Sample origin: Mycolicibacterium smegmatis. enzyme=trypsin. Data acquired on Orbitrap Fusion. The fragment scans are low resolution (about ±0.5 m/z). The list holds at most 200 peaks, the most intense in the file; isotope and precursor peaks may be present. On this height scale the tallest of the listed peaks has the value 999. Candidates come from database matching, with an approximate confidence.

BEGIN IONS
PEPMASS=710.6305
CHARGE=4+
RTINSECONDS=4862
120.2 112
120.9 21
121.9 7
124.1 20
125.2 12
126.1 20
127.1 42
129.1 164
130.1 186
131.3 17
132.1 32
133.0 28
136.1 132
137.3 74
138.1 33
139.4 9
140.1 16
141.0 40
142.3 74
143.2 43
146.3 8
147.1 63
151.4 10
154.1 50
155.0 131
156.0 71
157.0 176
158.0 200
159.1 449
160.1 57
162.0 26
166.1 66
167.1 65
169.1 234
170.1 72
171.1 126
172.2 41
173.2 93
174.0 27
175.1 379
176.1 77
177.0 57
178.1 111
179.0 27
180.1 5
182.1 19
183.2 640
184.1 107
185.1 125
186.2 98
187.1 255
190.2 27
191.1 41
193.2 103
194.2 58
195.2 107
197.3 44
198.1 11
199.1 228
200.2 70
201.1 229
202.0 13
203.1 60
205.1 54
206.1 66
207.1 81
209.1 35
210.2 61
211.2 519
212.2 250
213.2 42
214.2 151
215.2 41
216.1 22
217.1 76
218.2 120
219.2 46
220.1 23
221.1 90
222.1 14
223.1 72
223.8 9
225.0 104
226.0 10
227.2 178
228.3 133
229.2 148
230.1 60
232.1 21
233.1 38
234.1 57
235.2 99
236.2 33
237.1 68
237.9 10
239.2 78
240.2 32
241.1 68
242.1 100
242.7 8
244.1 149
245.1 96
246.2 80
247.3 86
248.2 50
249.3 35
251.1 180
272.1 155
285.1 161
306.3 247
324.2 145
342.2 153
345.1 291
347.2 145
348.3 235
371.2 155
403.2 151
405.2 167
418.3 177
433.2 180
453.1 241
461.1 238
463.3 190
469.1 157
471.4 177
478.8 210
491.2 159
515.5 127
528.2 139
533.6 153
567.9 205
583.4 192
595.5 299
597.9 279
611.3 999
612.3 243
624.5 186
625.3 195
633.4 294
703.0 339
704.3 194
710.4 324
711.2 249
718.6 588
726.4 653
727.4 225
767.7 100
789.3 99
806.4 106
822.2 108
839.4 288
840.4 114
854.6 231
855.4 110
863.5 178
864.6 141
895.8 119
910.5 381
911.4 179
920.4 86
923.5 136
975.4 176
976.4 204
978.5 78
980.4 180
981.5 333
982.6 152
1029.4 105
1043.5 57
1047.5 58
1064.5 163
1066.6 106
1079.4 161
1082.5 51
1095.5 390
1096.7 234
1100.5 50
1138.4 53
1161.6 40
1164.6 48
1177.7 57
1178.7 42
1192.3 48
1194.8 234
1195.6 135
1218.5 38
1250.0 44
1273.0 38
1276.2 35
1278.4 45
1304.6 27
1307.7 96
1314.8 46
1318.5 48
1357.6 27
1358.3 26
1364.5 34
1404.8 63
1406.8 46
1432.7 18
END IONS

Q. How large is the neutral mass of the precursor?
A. 2838.493 Da, where the mass equals 4 times (m/z − 1.00728).

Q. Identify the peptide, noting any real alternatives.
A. LPLHPPAHWDTVAPLVNAAIDHEAVR, 0.99

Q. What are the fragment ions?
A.
m/z 159.1: immonium W
m/z 175.1: y1
m/z 183.2: a2
m/z 193.2: b2-H2O
m/z 211.2: b2
m/z 306.3: y5++ or b3-H2O
m/z 324.2: b3
m/z 345.1: y3
m/z 433.2: a4
m/z 597.9: y11++ or y17+++
m/z 611.3: y5
m/z 612.3: y5 M+1
m/z 633.4: b11++
m/z 703.0: y13++
m/z 718.6: b13++
m/z 726.4: y6 or b7
m/z 839.4: y7
m/z 840.4: y7 M+1
m/z 863.5: b8
m/z 910.5: y8
m/z 911.4: y8 M+1
m/z 981.5: y9
m/z 982.6: y9 M+1
m/z 1095.5: y10
m/z 1096.7: y10 M+1
m/z 1164.6: b10
m/z 1307.7: y12
m/z 1404.8: y13

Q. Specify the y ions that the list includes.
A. y1, y3, y5, y7, y8, y9, y10, y12 and y13.

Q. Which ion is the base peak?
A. The ion observed at m/z 611.3 is y5. It represents the last 5 residues (HEAVR), charge 1+.

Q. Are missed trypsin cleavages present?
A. No missed sites.